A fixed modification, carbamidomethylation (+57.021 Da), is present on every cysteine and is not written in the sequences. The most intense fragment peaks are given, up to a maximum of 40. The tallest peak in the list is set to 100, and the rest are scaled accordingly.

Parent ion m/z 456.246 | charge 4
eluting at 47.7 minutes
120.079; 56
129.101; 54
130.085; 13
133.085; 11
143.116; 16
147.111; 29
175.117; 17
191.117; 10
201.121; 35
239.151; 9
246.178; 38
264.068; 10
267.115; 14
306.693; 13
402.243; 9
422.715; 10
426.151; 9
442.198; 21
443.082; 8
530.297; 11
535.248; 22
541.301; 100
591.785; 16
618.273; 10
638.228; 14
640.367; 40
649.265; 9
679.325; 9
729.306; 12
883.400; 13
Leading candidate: VRLGDVISVHQCPDVK [90%]
Modified residues: only the fixed ones
Elemental formula: C78H132N24O24S
Calculated monoisotopic mass: 1820.9567 Da
Explained intensity: 75%
Backbone bonds with an ion: 6 of 15
Order not fixed by the main ion series: V1-D5, S8-V9, H10-D14
Peak labels: [(120.079, "b2-NH3(2+)"), (129.101, "y1-H2O"), (130.085, "y1-NH3"), (147.111, "y1"), (201.121, "int. IS"), (239.151, "b2-NH3"), (246.178, "y2"), (426.151, "int. HQC"), (442.198, "y7(2+)"), (530.297, "b10-NH3(2+)"), (535.248, "y9(2+)"), (541.301, "b5"), (591.785, "y10(2+)"), (640.367, "b6"), (729.306, "y6-NH3"), (883.400, "y7")]

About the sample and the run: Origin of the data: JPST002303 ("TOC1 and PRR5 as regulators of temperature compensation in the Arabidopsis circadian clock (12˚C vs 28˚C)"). The biological source of the sample is Arabidopsis thaliana. Peptides were produced with trypsin as the protease. Recorded with HCD fragmentation (instrument: Orbitrap Exploris 480).